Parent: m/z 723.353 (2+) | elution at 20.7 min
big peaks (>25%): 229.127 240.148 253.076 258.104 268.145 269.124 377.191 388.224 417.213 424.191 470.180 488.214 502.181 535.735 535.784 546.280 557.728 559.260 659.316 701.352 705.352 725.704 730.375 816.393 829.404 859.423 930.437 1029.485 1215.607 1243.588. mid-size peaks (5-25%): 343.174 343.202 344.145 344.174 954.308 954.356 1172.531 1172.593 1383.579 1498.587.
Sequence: TEERAELAEGNAR (good)
Modifications: none
Neutral mass: 1444.691 Da
Residues whose order the peaks leave open: T1-E2, E3-A5, A8-E9, G10-R13
Marked peaks: 229.127 [y(2)-NH3] | 343.174 [y(3)-NH3] | 417.213 [y(4)] | 730.375 [y(7)] | 829.404 [b(7)] | 859.423 [y(8)] | 1029.485 [b(9)] | 1215.607 [y(11)]

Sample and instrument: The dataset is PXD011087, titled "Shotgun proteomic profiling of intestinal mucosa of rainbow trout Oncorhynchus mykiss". The sample was sourced from Oncorhynchus mykiss. Conditions of this sample: material: posterior intestinal mucosa; treatment: Yersinia ruckeri biotype 2 (A7959-11) bath exposure; time: 3 days post exposure; extract: FASP tryptic digest. Proteins were subjected to digestion with trypsin. MS/MS acquired on TripleTOF 5600.